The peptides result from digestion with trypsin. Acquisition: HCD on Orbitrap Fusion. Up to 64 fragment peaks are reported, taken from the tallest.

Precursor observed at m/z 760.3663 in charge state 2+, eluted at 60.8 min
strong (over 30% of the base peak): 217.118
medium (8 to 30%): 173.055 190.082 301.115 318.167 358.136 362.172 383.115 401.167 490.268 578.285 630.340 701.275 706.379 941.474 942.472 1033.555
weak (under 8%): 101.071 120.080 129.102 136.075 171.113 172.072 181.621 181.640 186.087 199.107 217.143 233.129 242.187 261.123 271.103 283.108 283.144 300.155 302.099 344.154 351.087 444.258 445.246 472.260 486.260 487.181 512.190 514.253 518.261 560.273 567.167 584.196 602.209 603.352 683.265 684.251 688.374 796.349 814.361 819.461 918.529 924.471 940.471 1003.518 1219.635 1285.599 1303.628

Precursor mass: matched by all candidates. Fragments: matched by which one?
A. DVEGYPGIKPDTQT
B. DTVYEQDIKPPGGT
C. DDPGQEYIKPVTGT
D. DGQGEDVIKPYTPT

Selected: D, DGQGEDVIKPYTPT. The b and y ions that match come to 1 for A, 1 for B, 0 for C and 16 for D.

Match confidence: 99%
What each peak is: 217.118 -> y2, 706.379 -> y6, 490.268 -> int KPYT, 578.285 -> y5, 362.172 -> int PYT, 701.275 -> b7, 301.115 -> b3, 318.167 -> y3, 173.055 -> b2, 1033.555 -> y9, 401.167 -> int GEDV, 358.136 -> b4, 584.196 -> b6-H2O, 814.361 -> b8, 683.265 -> b7-H2O, 261.123 -> int PY, 819.461 -> y7, 1303.628 -> b12, 199.107 -> y2-H2O, 602.209 -> b6, 186.087 -> int GQ, 1219.635 -> y11, 136.075 -> immonium Y, 302.099 -> int GED, 688.374 -> y6-H2O, 101.071 -> immonium Q, 796.349 -> b8-H2O, 560.273 -> y5-H2O, 283.108 -> b3-H2O, 918.529 -> y8, 242.187 -> int IK, 487.181 -> b5, 1285.599 -> b12-H2O, 233.129 -> int PY-CO, 684.251 -> b7-NH3, 300.155 -> y3-H2O